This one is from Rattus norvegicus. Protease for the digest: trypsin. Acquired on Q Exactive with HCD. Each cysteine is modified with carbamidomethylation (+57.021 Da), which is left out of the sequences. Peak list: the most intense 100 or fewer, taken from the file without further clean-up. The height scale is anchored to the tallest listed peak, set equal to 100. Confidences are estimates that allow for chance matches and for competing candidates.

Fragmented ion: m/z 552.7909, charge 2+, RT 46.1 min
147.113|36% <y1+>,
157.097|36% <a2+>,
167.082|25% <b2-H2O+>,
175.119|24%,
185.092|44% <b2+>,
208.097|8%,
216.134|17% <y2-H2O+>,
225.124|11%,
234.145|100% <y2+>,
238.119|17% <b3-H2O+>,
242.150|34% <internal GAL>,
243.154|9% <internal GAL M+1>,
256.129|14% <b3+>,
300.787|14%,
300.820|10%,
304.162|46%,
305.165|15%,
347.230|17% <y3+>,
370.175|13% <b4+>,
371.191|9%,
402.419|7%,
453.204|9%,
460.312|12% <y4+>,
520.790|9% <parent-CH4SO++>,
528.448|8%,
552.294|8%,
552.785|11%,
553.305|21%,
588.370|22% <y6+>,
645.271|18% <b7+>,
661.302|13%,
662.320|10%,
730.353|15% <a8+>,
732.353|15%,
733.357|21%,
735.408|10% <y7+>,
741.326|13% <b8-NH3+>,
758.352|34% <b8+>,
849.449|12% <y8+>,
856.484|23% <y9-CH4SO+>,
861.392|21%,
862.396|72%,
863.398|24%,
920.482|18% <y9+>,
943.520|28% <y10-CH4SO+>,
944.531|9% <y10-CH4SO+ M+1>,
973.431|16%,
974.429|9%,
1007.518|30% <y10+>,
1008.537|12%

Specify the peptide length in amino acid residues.
A total of 11 residues.

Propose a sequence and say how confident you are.
PSANM[Oxidation]GALISK
Estimated confidence: confident, 99%

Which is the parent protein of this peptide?
2-aminomuconic semialdehyde dehydrogenase (Aldh8a1, D3ZXY4), residues 322 to 332; number of other genes with the same peptide: 1.